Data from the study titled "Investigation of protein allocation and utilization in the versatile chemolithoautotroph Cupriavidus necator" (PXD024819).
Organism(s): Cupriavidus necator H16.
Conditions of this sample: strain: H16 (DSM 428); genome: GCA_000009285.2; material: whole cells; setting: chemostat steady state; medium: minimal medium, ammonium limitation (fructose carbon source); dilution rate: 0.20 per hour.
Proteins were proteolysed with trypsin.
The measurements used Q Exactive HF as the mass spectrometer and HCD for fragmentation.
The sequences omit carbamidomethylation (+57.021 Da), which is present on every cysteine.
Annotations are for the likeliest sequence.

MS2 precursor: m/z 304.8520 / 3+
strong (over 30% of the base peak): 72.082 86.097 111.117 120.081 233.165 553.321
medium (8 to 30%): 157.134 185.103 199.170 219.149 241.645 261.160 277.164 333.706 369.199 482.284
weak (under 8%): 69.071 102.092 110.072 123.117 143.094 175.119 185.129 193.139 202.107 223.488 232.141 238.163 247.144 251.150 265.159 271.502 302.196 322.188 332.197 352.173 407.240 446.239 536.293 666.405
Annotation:
175.119	y1 +R
232.141	y2 +G
369.199	y3 +H
185.103	y3(2+)
482.284	y4 +L
241.645	y4(2+)
553.321	y5 +A
277.164	y5(2+)
666.405	y6 +I
333.706	y6(2+)
407.240	y7(2+) +F
247.144	b2 +VF
352.173	y3-17
536.293	y5-17
219.149	a2
157.134	internal-IA-28
185.129	internal-IA
233.165	internal-FI-28
251.150	internal-LH
261.160	internal-FI
322.188	internal-ALH
332.197	internal-FIA
72.082	V immonium
86.097	L/I immonium
110.072	H immonium
120.081	F immonium
Likeliest peptide: VFIALHGR - secure
Mods: none
Monoisotopic mass: 911.5341 Da
Precursor mass error: +0.1 ppm
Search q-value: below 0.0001
Protein match: D-alanine--D-alanine ligase (ddl, Q0K6M6)
Location: 70-77
Species: Cupriavidus necator
Order not fixed by the main ion series: none